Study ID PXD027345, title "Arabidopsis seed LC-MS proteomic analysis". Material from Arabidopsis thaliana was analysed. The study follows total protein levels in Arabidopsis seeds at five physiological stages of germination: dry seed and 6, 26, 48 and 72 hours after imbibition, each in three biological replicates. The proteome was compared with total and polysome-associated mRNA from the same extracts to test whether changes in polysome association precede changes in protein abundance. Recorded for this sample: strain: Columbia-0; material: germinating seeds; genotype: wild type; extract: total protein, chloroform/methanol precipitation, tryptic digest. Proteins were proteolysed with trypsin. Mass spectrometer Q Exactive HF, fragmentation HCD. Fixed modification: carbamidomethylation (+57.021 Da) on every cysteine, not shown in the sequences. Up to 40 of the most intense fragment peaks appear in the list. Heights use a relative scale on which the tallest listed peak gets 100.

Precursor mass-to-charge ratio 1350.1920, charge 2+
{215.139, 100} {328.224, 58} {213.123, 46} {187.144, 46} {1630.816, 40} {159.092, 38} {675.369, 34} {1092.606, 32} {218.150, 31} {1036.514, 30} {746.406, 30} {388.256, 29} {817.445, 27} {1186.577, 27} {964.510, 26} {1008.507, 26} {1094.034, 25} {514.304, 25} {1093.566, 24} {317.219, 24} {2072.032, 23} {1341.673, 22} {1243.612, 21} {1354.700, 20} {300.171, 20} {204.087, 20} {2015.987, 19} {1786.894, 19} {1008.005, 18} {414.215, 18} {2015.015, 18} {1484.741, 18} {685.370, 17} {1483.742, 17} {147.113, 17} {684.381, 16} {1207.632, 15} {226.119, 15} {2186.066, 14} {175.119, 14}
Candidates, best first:
1. TIIWNGPMGVFEFDKFAAGTEAVAK - 99%
Elemental formula: C126H187N29O35S
Calculated monoisotopic mass: 2698.3465 Da
Precursor error: +8.5 ppm
Cleavages seen: 19 of 24
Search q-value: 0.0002
Observed mass: 2698.369 Da
Residues whose order the peaks leave open: T1-I2, P7-M8, G9-V10, G19-E21
Matched peaks:
m/z 147.113: y1
m/z 159.092: imm. W
m/z 187.144: a2
m/z 215.139: b2
m/z 218.150: y2
m/z 300.171: IW internal
m/z 317.219: y3
m/z 328.224: b3
m/z 388.256: y4
m/z 414.215: IWN internal
m/z 514.304: b4
m/z 675.369: y7
m/z 685.370: b6
m/z 746.406: y8
m/z 817.445: y9
m/z 964.510: y10
m/z 1008.005: y19++
m/z 1008.507: y19++ isotope
m/z 1036.514: y20++
m/z 1092.606: y11
m/z 1186.577: y22++
m/z 1207.632: y12
m/z 1341.673: p-NH3++
m/z 1354.700: y13
m/z 1483.742: y14
m/z 1484.741: y14 isotope
m/z 1630.816: y15
m/z 1786.894: y17
m/z 2015.015: y19
m/z 2072.032: y20
m/z 2186.066: y21